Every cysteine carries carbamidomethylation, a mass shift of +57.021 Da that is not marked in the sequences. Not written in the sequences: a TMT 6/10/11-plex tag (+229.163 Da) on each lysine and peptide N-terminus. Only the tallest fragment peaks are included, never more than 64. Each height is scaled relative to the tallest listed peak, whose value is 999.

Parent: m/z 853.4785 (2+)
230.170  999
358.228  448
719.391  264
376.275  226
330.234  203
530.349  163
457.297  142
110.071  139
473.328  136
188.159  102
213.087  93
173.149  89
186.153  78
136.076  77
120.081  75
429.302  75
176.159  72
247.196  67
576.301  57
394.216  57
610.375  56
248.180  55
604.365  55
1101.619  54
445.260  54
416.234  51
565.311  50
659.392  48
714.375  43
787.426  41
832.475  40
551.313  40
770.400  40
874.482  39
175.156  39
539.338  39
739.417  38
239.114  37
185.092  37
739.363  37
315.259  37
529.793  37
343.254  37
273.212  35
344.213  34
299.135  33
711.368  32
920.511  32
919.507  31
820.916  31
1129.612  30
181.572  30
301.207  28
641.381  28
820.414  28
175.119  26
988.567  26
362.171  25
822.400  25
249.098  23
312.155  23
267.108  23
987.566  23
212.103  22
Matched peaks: 120.081 [immonium F]; 230.170 [intact tag]; 330.234 [a1]; 358.228 [b1]; 362.171 [int. VFD]; 376.275 [y1]; 429.302 [a2]; 457.297 [b2]; 473.328 [y2]; 530.349 [y3]; 604.365 [b3]; 641.381 [y4-H2O]; 659.392 [y4]; 719.391 [b4]; 832.475 [b5]; 874.482 [y6]; 919.507 [b6]; 920.511 [b6 isotope]; 987.566 [y7]; 988.567 [y7 isotope]
Candidate peptides:
- QVFDLSQEGPK (confidence 0.99)
Modified residues: only the fixed ones
Calculated monoisotopic mass: 1704.9452 Da
Precursor mass error: -1.6 ppm
Backbone bonds with an ion: 10 of 10
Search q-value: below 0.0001
Precursor neutral mass: 1704.942 Da

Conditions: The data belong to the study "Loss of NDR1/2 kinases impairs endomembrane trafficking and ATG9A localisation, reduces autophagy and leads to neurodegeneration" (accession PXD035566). Origin (species): Mus musculus. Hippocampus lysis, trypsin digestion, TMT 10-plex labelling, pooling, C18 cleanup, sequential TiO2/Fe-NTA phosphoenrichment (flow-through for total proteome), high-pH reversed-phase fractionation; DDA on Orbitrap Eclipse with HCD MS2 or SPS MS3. The sample: strain: C57BL/6J background; material: hippocampus; time: postnatal day 20; extract: total proteome (phospho-enrichment flow-through), high-pH reversed-phase fraction; tmt mix: 5 control and 5 Ndr1/2 double knockout hippocampi; fraction: high-pH fraction 4. The digesting enzyme was trypsin. Recorded with HCD fragmentation (instrument: Orbitrap Eclipse).